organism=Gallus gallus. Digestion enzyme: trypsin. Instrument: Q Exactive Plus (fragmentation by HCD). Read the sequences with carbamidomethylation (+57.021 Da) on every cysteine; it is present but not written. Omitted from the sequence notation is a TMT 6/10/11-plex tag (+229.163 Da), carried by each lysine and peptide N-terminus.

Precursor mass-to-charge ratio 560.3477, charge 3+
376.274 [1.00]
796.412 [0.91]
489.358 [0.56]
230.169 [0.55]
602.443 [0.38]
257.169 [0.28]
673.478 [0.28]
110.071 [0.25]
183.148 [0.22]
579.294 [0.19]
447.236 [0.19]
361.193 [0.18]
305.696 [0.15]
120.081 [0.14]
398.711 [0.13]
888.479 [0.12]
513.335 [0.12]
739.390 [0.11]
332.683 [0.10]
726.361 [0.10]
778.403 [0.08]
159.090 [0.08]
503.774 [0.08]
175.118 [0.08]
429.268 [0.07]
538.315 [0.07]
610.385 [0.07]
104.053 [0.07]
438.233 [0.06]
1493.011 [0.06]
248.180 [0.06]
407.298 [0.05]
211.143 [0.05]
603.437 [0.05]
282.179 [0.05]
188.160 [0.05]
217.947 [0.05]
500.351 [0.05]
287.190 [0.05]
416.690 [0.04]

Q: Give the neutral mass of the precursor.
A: 1678.021 Da, found by subtracting 1.00728 from the m/z and multiplying the difference by 3.

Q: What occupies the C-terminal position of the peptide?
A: Lysine, K.

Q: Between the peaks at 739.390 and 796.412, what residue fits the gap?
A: Observed 57.022, residue mass 57.021, matched to glycine (G).

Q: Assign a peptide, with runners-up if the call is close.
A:
1. GPPGGSGGPLALLK | almost certain, 99%

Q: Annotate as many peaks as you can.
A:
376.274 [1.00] [y(1)]
796.412 [0.91] [b(8)]
489.358 [0.56] [y(2)]
230.169 [0.55] [cleaved tag]
602.443 [0.38] [y(3)]
257.169 [0.28] [?]
673.478 [0.28] [y(4)]
110.071 [0.25] [?]
183.148 [0.22] [internal PL-CO]
579.294 [0.19] [?]
447.236 [0.19] [?]
361.193 [0.18] [?]
305.696 [0.15] [?]
120.081 [0.14] [?]
398.711 [0.13] [?]
888.479 [0.12] [?]
513.335 [0.12] [?]
739.390 [0.11] [b(7)]
332.683 [0.10] [?]
726.361 [0.10] [?]
778.403 [0.08] [b(8)-H2O]
159.090 [0.08] [?]
503.774 [0.08] [?]
175.118 [0.08] [?]
429.268 [0.07] [?]
538.315 [0.07] [b(4)]
610.385 [0.07] [?]
104.053 [0.07] [?]
438.233 [0.06] [?]
1493.011 [0.06] [?]
248.180 [0.06] [?]
407.298 [0.05] [?]
211.143 [0.05] [internal PL]
603.437 [0.05] [?]
282.179 [0.05] [internal PLA]
188.160 [0.05] [?]
217.947 [0.05] [?]
500.351 [0.05] [?]
287.190 [0.05] [b(1)]
416.690 [0.04] [?]

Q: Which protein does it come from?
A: Mitogen-activated protein kinase (LOC100858386, A0A8V0X3D6), residues 17 to 30.